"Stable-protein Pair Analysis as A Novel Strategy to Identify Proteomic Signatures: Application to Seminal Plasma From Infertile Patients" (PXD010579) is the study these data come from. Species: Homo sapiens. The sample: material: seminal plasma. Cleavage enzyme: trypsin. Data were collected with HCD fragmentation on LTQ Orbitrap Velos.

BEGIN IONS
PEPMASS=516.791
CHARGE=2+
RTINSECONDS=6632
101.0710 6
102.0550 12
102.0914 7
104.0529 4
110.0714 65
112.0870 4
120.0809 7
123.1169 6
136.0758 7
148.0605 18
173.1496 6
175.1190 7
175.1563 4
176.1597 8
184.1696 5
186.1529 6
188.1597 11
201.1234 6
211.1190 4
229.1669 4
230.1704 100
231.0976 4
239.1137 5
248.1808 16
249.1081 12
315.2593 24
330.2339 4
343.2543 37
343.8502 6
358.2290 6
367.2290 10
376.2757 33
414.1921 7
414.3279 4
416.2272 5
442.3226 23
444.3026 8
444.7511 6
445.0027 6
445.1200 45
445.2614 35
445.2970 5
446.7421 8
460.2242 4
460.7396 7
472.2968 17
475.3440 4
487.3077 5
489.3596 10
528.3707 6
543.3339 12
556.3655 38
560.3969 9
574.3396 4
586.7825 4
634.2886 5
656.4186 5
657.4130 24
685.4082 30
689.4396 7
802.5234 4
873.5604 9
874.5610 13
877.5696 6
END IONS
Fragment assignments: {"y1+": 148.0605, "y2+": 249.1081, "b1+": 343.2543, "b2+": 442.3226, "b3+": 556.3655, "b4+": 685.4082, "y2-H2O+": 231.0976, "a1+": 315.2593, "a2+": 414.3279, "a3+": 528.3707, "a4+": 657.4130, "immonium E": 102.0550, "tag ion": 230.1704}
Best match: [TMT6plex]-LVNEVTE (99%)
Modified residues: a TMT 6/10/11-plex tag on the N-terminus
Chemical formula: C42[13C]4H78N9[15N]O16
Share of listed intensity explained: 40%
Bond coverage: 6 of 6
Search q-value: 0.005
Protein: Albumin (ALB, P02768)
Observed mass: 1031.567 Da
Termini: one end was not made by the enzyme
Stretches of unproven order: none